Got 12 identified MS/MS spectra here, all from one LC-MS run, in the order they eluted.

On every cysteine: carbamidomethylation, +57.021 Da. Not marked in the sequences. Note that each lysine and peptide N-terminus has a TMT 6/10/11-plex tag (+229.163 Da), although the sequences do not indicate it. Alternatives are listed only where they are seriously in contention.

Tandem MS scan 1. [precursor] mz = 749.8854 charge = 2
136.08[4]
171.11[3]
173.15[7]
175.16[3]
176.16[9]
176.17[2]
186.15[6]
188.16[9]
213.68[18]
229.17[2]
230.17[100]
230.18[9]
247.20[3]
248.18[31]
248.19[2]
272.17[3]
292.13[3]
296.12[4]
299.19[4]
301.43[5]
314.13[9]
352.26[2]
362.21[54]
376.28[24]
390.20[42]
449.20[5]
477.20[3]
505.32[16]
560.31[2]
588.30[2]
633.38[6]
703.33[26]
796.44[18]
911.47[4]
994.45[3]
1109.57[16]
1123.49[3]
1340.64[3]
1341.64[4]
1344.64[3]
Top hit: CPTDYQEK
Estimated confidence: 0.99
From protein: G-protein coupled receptor-associated protein LMBRD2 (Lmbrd2, Q8C561)
Observed mass: 1497.756 Da
Fragment matches: imm. Y = 136.08, whole tag = 230.17, internal YQ = 292.13, internal PTD-H2O = 296.12, internal PTD = 314.13, a1 = 362.21, y1 = 376.28, b1 = 390.20, internal PTDY = 477.20, y2 = 505.32, a3 = 560.31, b3 = 588.30, y3 = 633.38, b4 = 703.33, y4 = 796.44, y5 = 911.47, b6 = 994.45, y7 = 1109.57, b7 = 1123.49

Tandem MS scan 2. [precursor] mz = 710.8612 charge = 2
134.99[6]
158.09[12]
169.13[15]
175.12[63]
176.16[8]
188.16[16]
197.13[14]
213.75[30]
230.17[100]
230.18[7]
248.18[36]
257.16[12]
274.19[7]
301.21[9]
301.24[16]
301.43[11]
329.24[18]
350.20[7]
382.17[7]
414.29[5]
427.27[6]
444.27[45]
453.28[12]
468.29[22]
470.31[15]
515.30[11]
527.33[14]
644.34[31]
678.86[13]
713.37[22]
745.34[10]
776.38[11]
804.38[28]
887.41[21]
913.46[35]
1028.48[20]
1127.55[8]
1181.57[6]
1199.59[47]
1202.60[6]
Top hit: VDAECM[Oxidation]PVVR
Estimated confidence: 0.99
From protein: Galectin-3-binding protein (Lgals3bp, Q07797)
Observed mass: 1419.708 Da
Fragment matches: y1-NH3 = 158.09, y1 = 175.12, whole tag = 230.17, y2-NH3 = 257.16, y2 = 274.19, a1 = 301.24, b1 = 329.24, b2 = 444.27, y4-NH3 = 453.28, y4 = 470.31, b3 = 515.30, b4 = 644.34, precursor-CH4SO++ = 678.86, y6-CH4SO = 713.37, a5 = 776.38, b5 = 804.38, b6-CH4SO = 887.41, y8-CH4SO = 913.46, y9-CH4SO = 1028.48

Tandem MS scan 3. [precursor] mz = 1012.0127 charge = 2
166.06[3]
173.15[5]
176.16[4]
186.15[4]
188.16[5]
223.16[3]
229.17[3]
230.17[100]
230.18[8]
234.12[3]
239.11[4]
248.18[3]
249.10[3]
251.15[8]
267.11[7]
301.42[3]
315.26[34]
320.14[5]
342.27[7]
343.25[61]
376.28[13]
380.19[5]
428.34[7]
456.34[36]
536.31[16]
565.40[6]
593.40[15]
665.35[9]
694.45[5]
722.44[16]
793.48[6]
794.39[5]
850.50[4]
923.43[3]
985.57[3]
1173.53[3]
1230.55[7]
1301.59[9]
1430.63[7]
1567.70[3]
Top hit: IIHEAGYSEEECK
Estimated confidence: 0.99
From protein: Guanine nucleotide-binding protein G(i) subunit alpha-1 (Gnai1, B2RSH2)
Observed mass: 2022.011 Da
Fragment matches: internal IH-CO = 223.16, whole tag = 230.17, internal HE-CO = 239.11, internal HE-H2O = 249.10, internal IH = 251.15, internal HE = 267.11, a1 = 315.26, b1 = 343.25, y1 = 376.28, internal IHE = 380.19, a2 = 428.34, b2 = 456.34, y2 = 536.31, a3 = 565.40, b3 = 593.40, y3 = 665.35, a4 = 694.45, b4 = 722.44, b5 = 793.48, y4 = 794.39, b6 = 850.50, y5 = 923.43, y7 = 1173.53, y8 = 1230.55, y9 = 1301.59, y10 = 1430.63, y11 = 1567.70

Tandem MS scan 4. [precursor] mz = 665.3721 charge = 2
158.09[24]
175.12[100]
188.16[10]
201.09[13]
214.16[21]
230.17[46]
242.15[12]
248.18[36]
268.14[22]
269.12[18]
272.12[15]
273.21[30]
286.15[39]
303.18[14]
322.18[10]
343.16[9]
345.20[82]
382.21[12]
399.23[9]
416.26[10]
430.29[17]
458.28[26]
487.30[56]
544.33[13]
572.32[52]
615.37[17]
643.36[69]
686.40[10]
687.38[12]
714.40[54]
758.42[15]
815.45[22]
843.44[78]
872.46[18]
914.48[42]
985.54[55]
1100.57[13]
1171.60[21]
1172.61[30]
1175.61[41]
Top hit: DLNAAEALQR
Estimated confidence: 0.99
From protein: Spectrin beta chain (Sptbn2, Q68FG2)
Observed mass: 1328.730 Da
Fragment matches: y1-NH3 = 158.09, y1 = 175.12, internal AE = 201.09, whole tag = 230.17, internal LQ = 242.15, internal AAE = 272.12, y2-NH3 = 286.15, y2 = 303.18, internal AAEA = 343.16, b1 = 345.20, y3-NH3 = 399.23, y3 = 416.26, a2 = 430.29, b2 = 458.28, y4 = 487.30, a3 = 544.33, b3 = 572.32, a4 = 615.37, b4 = 643.36, a5 = 686.40, y6 = 687.38, b5 = 714.40, y7 = 758.42, a6 = 815.45, b6 = 843.44, y8 = 872.46, b7 = 914.48, y9 = 985.54

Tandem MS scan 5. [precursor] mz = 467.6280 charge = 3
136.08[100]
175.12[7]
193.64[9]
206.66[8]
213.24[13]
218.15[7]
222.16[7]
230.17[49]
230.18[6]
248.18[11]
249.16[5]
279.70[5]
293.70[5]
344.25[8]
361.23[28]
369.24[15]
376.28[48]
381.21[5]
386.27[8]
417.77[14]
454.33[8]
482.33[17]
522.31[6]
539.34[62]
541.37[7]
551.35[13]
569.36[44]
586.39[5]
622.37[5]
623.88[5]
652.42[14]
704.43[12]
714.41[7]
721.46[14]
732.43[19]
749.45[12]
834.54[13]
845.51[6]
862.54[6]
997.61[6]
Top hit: RISYLYK
Estimated confidence: 0.99
From protein: Large ribosomal subunit protein mL51 (Mrpl51, Q9CPY1)
Observed mass: 1399.862 Da
Fragment matches: imm. Y = 136.08, b1++ = 193.64, whole tag = 230.17, b3++ = 293.70, y1 = 376.28, b1 = 386.27, b2-NH3 = 482.33, y2-NH3 = 522.31, y2 = 539.34, b3-NH3 = 569.36, b3 = 586.39, y3 = 652.42, a4 = 721.46, b4-NH3 = 732.43, b4 = 749.45, a5 = 834.54, b5-NH3 = 845.51, b5 = 862.54

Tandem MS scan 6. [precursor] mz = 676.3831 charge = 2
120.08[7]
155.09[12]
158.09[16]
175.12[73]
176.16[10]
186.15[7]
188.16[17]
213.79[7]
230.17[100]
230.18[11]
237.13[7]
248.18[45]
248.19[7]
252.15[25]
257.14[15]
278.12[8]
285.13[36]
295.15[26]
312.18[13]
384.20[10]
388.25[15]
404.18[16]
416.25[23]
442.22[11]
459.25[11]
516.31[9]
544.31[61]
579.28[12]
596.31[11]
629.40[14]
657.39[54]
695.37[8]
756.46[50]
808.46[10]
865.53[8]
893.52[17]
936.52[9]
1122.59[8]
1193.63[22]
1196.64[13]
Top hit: WQIVHFHR
Estimated confidence: 0.99
From protein: Calcium/calmodulin-dependent protein kinase type II subunit alpha (Camk2a, P11798)
Observed mass: 1350.752 Da
Fragment matches: imm. F = 120.08, y1-NH3 = 158.09, y1 = 175.12, whole tag = 230.17, internal VH = 237.13, internal HF-CO = 257.14, internal HF = 285.13, y2-NH3 = 295.15, y2 = 312.18, internal VHF = 384.20, a1 = 388.25, b1 = 416.25, y3-NH3 = 442.22, y3 = 459.25, a2 = 516.31, b2 = 544.31, y4-NH3 = 579.28, y4 = 596.31, a3 = 629.40, b3 = 657.39, y5 = 695.37, b4 = 756.46, y6 = 808.46, a5 = 865.53, b5 = 893.52, y7 = 936.52

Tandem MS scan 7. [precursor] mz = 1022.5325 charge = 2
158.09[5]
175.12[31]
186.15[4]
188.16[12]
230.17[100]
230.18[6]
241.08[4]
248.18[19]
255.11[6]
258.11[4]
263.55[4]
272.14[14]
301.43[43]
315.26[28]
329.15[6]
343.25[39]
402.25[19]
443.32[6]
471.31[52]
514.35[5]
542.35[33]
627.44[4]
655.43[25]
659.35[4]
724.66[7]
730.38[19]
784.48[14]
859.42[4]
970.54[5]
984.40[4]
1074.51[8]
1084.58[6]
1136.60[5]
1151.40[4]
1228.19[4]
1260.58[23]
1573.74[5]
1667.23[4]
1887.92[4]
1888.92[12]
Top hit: LQALEGENTEAQELNR
Estimated confidence: 0.99
From protein: FYVE and coiled-coil domain-containing protein 1 (Fyco1, Q8VDC1)
Observed mass: 2043.050 Da
Fragment matches: y1-NH3 = 158.09, y1 = 175.12, whole tag = 230.17, internal QE = 258.11, y2-NH3 = 272.14, a1 = 315.26, internal EAQ = 329.15, b1 = 343.25, y3 = 402.25, a2 = 443.32, b2 = 471.31, a3 = 514.35, b3 = 542.35, a4 = 627.44, b4 = 655.43, y5 = 659.35, y6 = 730.38, b5 = 784.48, y7 = 859.42, b7 = 970.54, y9 = 1074.51, b8 = 1084.58, y11 = 1260.58, y14 = 1573.74

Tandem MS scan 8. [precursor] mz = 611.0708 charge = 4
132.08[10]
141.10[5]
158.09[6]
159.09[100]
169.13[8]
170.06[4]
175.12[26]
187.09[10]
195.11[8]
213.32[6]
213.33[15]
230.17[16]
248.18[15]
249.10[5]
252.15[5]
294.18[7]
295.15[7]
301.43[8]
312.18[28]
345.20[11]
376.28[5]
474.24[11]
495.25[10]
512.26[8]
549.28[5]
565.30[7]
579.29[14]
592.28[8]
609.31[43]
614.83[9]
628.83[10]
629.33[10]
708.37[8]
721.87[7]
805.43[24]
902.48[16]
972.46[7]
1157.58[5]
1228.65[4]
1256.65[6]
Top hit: DEPFRDPAVWPPPVPAEHR
Estimated confidence: 0.99
From protein: Katanin p60 ATPase-containing subunit A-like 1 (Katnal1, Q8K0T4)
Observed mass: 2440.254 Da
Fragment matches: y1-NH3 = 158.09, imm. W = 159.09, y1 = 175.12, internal PP = 195.11, whole tag = 230.17, internal PPV = 294.18, y2-NH3 = 295.15, y2 = 312.18, b1 = 345.20, b2 = 474.24, b6++ = 495.25, y4 = 512.26, b8++ = 579.29, y5-NH3 = 592.28, y5 = 609.31, b9++ = 628.83, b9++ M+1 = 629.33, y6 = 708.37, b10++ = 721.87, y7 = 805.43, y8 = 902.48, b6-NH3 = 972.46, b8 = 1157.58, a9 = 1228.65, b9 = 1256.65

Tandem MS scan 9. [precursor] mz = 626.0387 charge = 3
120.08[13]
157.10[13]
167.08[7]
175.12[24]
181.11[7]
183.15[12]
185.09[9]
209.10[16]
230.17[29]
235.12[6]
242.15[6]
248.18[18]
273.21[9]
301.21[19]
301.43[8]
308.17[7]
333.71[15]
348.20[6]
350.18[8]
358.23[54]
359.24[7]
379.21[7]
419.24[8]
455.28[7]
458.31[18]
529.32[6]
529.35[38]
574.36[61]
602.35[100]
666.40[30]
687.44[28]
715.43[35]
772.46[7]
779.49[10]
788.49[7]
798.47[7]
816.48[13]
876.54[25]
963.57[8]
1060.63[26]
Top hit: AGPFLTPSPLHAVALR
Estimated confidence: 0.99
From protein: Dapper homolog 3 (Dact3, Q0PHV7)
Observed mass: 1875.094 Da
Fragment matches: imm. F = 120.08, internal PS-CO = 157.10, internal PS-H2O = 167.08, y1 = 175.12, internal HA-CO = 181.11, internal PS = 185.09, internal HA = 209.10, whole tag = 230.17, internal AVA = 242.15, a1 = 273.21, b1 = 301.21, internal HAV = 308.17, y6++ = 333.71, internal PLH = 348.20, b2 = 358.23, y3 = 359.24, internal HAVA = 379.21, internal PLHA = 419.24, b3 = 455.28, y4 = 458.31, y5 = 529.35, a4 = 574.36, b4 = 602.35, y6 = 666.40, a5 = 687.44, b5 = 715.43, y7 = 779.49, a6 = 788.49, b6-H2O = 798.47, b6 = 816.48, y8 = 876.54, y9 = 963.57, y10 = 1060.63

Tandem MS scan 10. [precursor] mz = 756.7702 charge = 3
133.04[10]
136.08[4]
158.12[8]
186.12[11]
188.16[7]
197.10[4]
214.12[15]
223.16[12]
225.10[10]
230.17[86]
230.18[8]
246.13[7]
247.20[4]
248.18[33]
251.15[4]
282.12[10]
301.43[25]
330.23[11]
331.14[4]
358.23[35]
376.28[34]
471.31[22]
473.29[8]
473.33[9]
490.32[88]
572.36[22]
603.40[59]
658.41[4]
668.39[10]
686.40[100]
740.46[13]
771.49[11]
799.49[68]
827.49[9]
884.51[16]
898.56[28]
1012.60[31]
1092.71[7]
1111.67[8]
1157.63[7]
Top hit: QLTNLVNVCLGSHINK
Estimated confidence: 0.99
From protein: Syndetin (Vps50, Q8CI71)
Observed mass: 2267.289 Da
Fragment matches: imm. C(cam) = 133.04, internal VN-CO = 186.12, internal SH-CO = 197.10, internal VN = 214.12, internal HI-CO = 223.16, internal SH = 225.10, whole tag = 230.17, internal HI = 251.15, internal GSH = 282.12, a1 = 330.23, internal CLG = 331.14, b1 = 358.23, y1 = 376.28, b2 = 471.31, y2-NH3 = 473.29, y2 = 490.32, b3 = 572.36, y3 = 603.40, a4 = 658.41, b4-H2O = 668.39, b4 = 686.40, y4 = 740.46, a5 = 771.49, b5 = 799.49, y5 = 827.49, y6 = 884.51, b6 = 898.56, b7 = 1012.60, b8 = 1111.67, y8 = 1157.63

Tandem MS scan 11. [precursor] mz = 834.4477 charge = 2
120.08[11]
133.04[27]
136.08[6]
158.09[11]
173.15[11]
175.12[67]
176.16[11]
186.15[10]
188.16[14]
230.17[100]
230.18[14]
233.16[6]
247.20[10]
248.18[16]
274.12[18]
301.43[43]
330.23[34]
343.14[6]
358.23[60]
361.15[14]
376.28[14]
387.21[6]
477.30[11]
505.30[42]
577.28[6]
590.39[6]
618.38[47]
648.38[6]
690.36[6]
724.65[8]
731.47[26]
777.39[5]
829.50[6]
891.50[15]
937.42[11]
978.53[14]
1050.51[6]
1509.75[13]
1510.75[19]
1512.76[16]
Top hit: QFLICSICLER
Estimated confidence: 0.99
Observed mass: 1666.881 Da
Fragment matches: imm. F = 120.08, imm. C(cam) = 133.04, y1-NH3 = 158.09, y1 = 175.12, whole tag = 230.17, internal IC = 274.12, a1 = 330.23, internal ICS-H2O = 343.14, b1 = 358.23, internal ICS = 361.15, internal LIC = 387.21, a2 = 477.30, b2 = 505.30, y4 = 577.28, a3 = 590.39, b3 = 618.38, y5 = 690.36, b4 = 731.47, y6 = 777.39, b5 = 891.50, y7 = 937.42, b6 = 978.53, y8 = 1050.51

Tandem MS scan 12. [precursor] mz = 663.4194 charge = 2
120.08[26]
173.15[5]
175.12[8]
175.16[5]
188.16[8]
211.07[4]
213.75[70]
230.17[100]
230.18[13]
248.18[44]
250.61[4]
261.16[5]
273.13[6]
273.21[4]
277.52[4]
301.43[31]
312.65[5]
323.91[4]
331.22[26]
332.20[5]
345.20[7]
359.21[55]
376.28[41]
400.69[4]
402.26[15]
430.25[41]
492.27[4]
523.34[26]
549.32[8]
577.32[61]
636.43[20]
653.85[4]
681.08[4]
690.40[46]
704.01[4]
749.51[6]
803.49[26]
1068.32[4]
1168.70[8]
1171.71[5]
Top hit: EAFLLFK
Estimated confidence: 0.99
Observed mass: 1324.824 Da
Fragment matches: imm. F = 120.08, whole tag = 230.17, internal FL = 261.16, a1 = 331.22, internal AFL = 332.20, b1 = 359.21, y1 = 376.28, a2 = 402.26, b2 = 430.25, y2 = 523.34, a3 = 549.32, b3 = 577.32, y3 = 636.43, b4 = 690.40, y4 = 749.51, b5 = 803.49

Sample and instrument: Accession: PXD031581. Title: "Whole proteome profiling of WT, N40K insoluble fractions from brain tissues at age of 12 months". Source species: Mus musculus. Insoluble proteome of hippocampus from 12-month-old wild-type and N40K transgenic mice (splicing-related Alzheimer's disease model) was profiled to find protein changes in insoluble fractions. Samples were TMT-multiplexed and fractionated by basic pH reverse-phase chromatography before LC-MS/MS. Recorded for this sample: run type: fraction series; material: hippocampus; time: 12 months of age; extract: RIPA-insoluble fraction (8 M urea, 2% SDS); tmt mix: wild type and N40K transgenic; fraction: 32. Proteins were cut into peptides with trypsin. Which instrument and fragmentation? Q Exactive HF and HCD.